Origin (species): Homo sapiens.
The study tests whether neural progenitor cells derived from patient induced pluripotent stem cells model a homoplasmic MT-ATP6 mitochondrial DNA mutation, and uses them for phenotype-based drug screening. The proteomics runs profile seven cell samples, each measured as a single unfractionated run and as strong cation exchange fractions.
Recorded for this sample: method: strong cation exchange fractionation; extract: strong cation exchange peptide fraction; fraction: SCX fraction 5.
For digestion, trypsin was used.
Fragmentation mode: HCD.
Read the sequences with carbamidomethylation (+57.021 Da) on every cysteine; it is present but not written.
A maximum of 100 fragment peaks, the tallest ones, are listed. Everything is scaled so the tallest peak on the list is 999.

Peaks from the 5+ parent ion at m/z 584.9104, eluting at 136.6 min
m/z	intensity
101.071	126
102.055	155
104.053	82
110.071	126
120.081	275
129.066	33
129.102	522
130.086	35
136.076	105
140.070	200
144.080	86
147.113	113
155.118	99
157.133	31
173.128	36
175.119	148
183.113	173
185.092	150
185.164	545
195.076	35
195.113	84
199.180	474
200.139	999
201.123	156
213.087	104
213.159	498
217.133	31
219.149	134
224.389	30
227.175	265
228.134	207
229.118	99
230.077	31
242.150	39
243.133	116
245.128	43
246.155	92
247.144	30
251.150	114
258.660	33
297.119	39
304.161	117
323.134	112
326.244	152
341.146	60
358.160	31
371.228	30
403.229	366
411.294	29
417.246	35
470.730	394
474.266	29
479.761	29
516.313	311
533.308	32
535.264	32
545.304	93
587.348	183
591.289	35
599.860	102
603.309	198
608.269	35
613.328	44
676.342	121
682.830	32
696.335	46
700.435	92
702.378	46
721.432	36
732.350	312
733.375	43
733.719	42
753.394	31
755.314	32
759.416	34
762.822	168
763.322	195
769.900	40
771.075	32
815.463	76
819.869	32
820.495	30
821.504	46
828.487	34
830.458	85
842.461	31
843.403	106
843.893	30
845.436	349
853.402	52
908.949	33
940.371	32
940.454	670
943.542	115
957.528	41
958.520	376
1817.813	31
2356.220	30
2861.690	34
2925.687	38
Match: ETQLHLDDALRGQEDLKEQLAIVER selected as M+1
Posterior probability: 0.90
PTMs: none | Share of listed intensity explained: 17% | Protein's organism: Homo sapiens | Observed mass: 2919.516 Da (M+1 peak)
Peak assignments: {"101.071": "immonium Q", "102.055": "a1", "110.071": "immonium H", "175.119": "y1", "213.087": "b2-H2O", "258.660": "y4^2", "304.161": "y2", "341.146": "b3-H2O", "403.229": "y3", "516.313": "y4", "587.348": "y5", "591.289": "b5-H2O", "599.860": "y10^2", "700.435": "y6", "733.375": "y19^3", "771.075": "y20^3", "828.487": "y7", "908.949": "b16-H2O^2", "957.528": "y8"}